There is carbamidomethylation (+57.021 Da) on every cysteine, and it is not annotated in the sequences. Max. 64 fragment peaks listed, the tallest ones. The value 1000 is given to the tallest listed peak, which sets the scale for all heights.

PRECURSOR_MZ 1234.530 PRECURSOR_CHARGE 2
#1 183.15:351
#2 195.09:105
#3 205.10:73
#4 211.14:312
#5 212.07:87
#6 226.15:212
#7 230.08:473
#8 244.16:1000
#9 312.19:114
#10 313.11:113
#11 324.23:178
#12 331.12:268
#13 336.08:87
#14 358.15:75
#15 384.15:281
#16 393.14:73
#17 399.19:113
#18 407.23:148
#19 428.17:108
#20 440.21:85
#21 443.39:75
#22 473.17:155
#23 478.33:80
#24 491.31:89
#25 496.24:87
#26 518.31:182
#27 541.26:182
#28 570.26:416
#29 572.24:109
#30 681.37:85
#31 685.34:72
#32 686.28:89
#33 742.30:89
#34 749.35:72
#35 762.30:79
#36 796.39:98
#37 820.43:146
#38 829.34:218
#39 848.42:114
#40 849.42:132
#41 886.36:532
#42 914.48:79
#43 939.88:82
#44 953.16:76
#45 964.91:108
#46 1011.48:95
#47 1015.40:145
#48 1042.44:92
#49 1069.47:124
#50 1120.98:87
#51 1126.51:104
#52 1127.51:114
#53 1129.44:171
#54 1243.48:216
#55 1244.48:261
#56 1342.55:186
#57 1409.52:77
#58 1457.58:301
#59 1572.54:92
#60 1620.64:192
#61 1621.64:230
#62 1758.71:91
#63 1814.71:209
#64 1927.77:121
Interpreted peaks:
244.16  y2
407.23  y3
570.26  y4
742.30  y6
829.34  y7
886.36  y8
1015.40  y9
1129.44  y10
1243.48  y11
1342.55  y12
1457.58  y13
1620.64  y14
1814.71  y16
1069.47  y19++
230.08  b2
331.12  b3
428.17  b4
541.26  b5
848.42  b8
1011.48  b9
1126.51  b10
226.15  y2-H2O
212.07  b2-H2O
313.11  b3-H2O
820.43  a8
183.15  int PI-CO
195.09  int GH
211.14  int PI
312.19  int TPI
324.23  int PII
336.08  int GDM(+31.99)
358.15  int GHY
473.17  int GHYD
518.31  int PIIGH
681.37  int PIIGHY
1127.51  b10 isotope
1244.48  y11 isotope
1621.64  y14 isotope
Interpretation: NDTPIIGHYDVNNEGSGDM(+31.99)YPK 90%
Molecular formula: C104H154N28O40S; Monoisotopic mass: 2467.0598 Da; Share of listed intensity explained: 76%; Cleavages seen: 17 of 21; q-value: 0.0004; From protein: Peptidase family M1, membrane alanine aminopeptidase (Fjoh_2867, A5FFZ0); Residues: 395-416; Neutral mass: 2467.045 Da; Order not fixed by the main ion series: N1-D2, G7-H8, G17-D18, P21-K22

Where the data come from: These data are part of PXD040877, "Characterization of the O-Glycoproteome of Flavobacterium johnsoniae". Sample species: Flavobacterium johnsoniae UW101. Sample details: strain: UW101; material: soluble fraction; extract: SDS-PAGE gel bands, trypsin digest. Cleavage enzyme: trypsin. These spectra were measured on Orbitrap Fusion Lumos.